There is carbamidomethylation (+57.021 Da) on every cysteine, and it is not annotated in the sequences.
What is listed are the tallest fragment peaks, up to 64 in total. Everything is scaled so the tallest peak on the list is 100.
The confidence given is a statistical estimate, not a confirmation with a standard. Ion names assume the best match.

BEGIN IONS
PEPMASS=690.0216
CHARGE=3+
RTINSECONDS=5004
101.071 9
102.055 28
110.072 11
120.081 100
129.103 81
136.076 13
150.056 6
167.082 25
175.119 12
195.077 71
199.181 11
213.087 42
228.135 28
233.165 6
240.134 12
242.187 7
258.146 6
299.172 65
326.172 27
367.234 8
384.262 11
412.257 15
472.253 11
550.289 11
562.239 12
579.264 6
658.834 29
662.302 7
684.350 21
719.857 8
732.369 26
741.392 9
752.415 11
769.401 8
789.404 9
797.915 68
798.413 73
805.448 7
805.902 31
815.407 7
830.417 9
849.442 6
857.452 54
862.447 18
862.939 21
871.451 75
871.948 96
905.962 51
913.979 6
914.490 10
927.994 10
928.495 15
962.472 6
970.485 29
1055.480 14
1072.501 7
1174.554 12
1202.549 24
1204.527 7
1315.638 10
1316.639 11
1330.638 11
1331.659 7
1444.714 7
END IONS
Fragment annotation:
102.055 → imm. E
120.081 → imm. F
175.119 → y1
240.134 → b2-18
258.146 → b2
472.253 → y8^2+
658.834 → y11^2+
684.350 → precursor-17^3+
732.369 → y12^2+
805.902 → y13^2+
830.417 → y7
862.447 → y14^2+
905.962 → y15^2+
970.485 → y16^2+
Interpretation: KESLFFPFELPSEERGR, probability 99%
Modifications: none
Precursor mass error: +0.2 ppm
Explained intensity: 26%
Cleavages seen: 9 of 16
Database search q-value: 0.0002
Residues the ladder does not order: P7-E9, P11-G16

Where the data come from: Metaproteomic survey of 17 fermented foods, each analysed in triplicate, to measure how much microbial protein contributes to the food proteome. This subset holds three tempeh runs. Sample details: material: tempeh; extract: SDS lysate, S-Trap tryptic peptides. Enzyme: trypsin. Spectra from Orbitrap Exploris 480, fragmentation method HCD.